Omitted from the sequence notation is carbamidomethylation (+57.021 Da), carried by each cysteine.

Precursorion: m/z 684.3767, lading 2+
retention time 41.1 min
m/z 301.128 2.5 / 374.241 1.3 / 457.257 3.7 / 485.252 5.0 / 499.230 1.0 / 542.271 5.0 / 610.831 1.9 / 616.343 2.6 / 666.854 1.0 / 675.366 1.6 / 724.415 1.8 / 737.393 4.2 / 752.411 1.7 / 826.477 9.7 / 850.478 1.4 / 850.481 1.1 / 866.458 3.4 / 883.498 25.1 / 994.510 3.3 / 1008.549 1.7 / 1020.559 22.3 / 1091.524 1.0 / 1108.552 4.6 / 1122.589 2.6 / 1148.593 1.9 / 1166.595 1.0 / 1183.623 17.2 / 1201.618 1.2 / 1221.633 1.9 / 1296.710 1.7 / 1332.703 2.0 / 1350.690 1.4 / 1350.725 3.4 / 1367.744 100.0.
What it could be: {"AIYHGPINQNLK": "99%"}
PTMs: none; Chemical formula: C62H98N18O17; Calculated mass: 1366.7357 Da; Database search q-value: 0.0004; Termini: one end was not made by the enzyme; Order taken from the database: P6-I7
Peak assignments:
  301.128 YH internal
  374.241 y3
  457.257 a4
  485.252 b4
  542.271 b5
  616.343 y5
  675.366 prec-H2O^2
  724.415 a7
  752.411 b7
  826.477 y7
  866.458 b8
  883.498 y8
  994.510 b9
  1020.559 y9
  1091.524 b10-NH3
  1108.552 b10
  1166.595 y10-NH3
  1183.623 y10
  1221.633 b11
  1296.710 y11
  1367.744 prec

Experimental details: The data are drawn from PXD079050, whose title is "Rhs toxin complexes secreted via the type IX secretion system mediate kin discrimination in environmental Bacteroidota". The specimen is from Chryseobacterium nematophagum. Recorded for this sample: material: culture supernatant (secreted proteins); genotype: wild type; time: overnight culture; extract: TCA precipitation. Protein digestion was performed with trypsin. What were the spectra measured on? timsTOF HT.